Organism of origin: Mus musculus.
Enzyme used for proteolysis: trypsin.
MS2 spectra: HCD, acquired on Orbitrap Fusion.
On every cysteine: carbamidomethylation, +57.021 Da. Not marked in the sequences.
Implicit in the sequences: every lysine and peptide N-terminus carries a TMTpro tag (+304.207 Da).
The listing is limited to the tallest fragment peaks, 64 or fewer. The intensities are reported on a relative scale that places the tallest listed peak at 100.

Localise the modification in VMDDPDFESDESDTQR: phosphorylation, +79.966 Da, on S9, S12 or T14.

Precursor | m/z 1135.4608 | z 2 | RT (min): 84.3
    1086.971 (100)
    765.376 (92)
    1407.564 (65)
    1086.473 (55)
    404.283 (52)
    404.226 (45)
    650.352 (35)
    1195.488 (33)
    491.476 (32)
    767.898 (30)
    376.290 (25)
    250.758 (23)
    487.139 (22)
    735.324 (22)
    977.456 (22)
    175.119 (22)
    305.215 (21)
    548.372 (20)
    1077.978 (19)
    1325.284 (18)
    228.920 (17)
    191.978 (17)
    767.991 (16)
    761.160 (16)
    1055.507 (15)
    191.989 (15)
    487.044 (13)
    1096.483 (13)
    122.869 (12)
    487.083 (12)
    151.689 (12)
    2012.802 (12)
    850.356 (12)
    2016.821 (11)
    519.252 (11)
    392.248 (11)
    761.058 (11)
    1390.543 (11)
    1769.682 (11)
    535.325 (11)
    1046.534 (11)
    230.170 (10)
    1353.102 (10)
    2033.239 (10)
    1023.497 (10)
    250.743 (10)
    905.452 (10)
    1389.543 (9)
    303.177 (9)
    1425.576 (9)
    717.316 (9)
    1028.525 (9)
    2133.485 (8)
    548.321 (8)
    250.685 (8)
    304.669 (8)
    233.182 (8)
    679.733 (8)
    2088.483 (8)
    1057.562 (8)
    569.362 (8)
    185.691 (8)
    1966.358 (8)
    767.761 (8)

The site turns out to be S9: VMDDPDFES(ph)DESDTQR. S9 fits y6 at 735.324 and y7 at 850.356; the alternative, S12, fails to. Placement on S9 fits y3 at 404.226, y6 at 735.324 and y7 at 850.356; placement on T14 does not.

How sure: almost certain
Identified fragments: 175.119 = y1, 303.177 = y2, 305.215 = tag ion, 376.290 = a1, 404.226 = y3, 404.283 = b1, 519.252 = y4, 535.325 = b2, 650.352 = b3, 717.316 = y6-18, 735.324 = y6, 765.376 = b4, 850.356 = y7, 977.456 = b6, 1086.473 = precursor-98^2, 1086.971 = precursor-98^2 13C, 1195.488 = y10-98, 1407.564 = y12-98